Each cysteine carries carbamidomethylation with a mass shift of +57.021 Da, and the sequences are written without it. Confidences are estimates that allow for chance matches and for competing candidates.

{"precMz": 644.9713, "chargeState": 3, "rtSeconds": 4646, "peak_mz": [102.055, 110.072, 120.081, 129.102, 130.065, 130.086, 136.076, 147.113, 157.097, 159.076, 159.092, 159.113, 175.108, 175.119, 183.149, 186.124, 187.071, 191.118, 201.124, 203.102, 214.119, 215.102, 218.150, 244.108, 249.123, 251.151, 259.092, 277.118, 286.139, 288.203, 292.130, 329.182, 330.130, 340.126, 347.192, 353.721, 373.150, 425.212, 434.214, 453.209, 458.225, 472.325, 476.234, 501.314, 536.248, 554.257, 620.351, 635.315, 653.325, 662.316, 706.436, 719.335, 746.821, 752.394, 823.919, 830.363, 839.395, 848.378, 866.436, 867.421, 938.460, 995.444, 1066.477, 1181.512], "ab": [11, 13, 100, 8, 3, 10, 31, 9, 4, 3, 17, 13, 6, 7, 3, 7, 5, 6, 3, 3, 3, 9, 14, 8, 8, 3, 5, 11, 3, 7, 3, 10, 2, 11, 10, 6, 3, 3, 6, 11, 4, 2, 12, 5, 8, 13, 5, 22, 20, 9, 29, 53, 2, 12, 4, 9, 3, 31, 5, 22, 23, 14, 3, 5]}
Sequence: SDHLTVVN(+0.98)AFEGWEEAK, 0.99
Theoretical neutral mass: 1931.8901 Da
Precursor mass error: +1.0 ppm
Cleavages seen: 14 of 16
Protein: ATP-dependent DNA/RNA helicase DHX36 (Dhx36, Q8VHK9)
Location: 747-763
Taxon: Mus musculus
Measured neutral mass: 1931.892 Da
Order taken from the database: S1-H3
Fragment annotation: y1 (147.113), y2 (218.150), y3 (347.192), y4 (476.234), y5 (662.316), y6 (719.335), y7 (848.378), y8 (995.444), y9 (1066.477), y10 (1181.512), b3 (340.126), b4 (453.209), b5 (554.257), b6 (653.325), b7 (752.394), b8 (867.421), b8(2+) (434.214), b9 (938.460), y1-H2O (129.102), y1-NH3 (130.086), y2-NH3 (201.124), y3-H2O (329.182), y4-H2O (458.225), y7-H2O (830.363), b5-H2O (536.248), b6-H2O (635.315), b8-H2O(2+) (425.212), int N(+0.98)A-CO (159.076), int N(+0.98)A (187.071), int VN(+0.98) (215.102), int GW (244.108), int FE-CO (249.123), int HL (251.151), int EE (259.092), int FE (277.118), int VN(+0.98)A (286.139), int EEA (330.130), int EGW (373.150), imm(E) (102.055), imm(H) (110.072), imm(F) (120.081), imm(W) (159.092)

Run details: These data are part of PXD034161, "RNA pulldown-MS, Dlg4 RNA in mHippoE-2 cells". Biological source: Mus musculus. The sample: strain: mHippoE-2; material: hippocampal cell line lysate; extract: RNA pulldown, streptavidin-agarose, biotin elution. Proteins were cut into peptides with trypsin. Instrument for these spectra: Q Exactive HF.